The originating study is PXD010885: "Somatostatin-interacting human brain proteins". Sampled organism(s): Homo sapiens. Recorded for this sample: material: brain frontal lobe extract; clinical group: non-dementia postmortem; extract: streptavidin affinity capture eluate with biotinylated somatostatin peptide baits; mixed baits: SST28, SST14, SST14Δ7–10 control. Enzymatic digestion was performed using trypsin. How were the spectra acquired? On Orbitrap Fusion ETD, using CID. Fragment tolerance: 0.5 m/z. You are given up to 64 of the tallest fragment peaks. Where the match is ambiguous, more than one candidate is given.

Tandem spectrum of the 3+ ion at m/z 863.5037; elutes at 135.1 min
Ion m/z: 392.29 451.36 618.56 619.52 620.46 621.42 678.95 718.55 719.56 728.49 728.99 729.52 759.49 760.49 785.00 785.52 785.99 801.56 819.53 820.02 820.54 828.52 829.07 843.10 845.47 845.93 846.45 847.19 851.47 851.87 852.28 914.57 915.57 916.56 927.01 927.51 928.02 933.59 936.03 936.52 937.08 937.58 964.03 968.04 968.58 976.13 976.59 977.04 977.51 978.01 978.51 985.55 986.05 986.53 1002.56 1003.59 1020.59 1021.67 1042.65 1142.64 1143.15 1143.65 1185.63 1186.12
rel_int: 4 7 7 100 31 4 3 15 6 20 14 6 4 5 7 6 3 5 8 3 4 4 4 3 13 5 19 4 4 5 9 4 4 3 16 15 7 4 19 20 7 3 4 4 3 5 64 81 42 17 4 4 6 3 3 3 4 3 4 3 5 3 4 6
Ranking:
  [iTRAQ8plex]-SPAQILQWQVLSNTVPAK[iTRAQ8plex] [99%]
Molecular formula: C104[13C]14H194N30[15N]2O32 | Theoretical neutral mass: 2587.4947 Da | Mass error: -2.1 ppm | Intensity explained: 44% | Bond coverage: 10 of 17 | Species: Bos taurus | Measured neutral mass: 2587.489 Da | Residues whose order the peaks leave open: P2-L6, W8-V10, P16-A17
Peak annotations: [(392.29, "b1"), (451.36, "y1"), (619.52, "y3"), (620.46, "y3 isotope"), (718.55, "y4"), (719.56, "y4 isotope"), (728.49, "b10++"), (819.53, "y5"), (914.57, "b6"), (915.57, "y6-H2O"), (927.01, "b14-H2O++"), (933.59, "y6"), (936.52, "b14++"), (976.59, "b15-H2O++"), (1020.59, "y7"), (1021.67, "y7 isotope"), (1042.65, "b7")]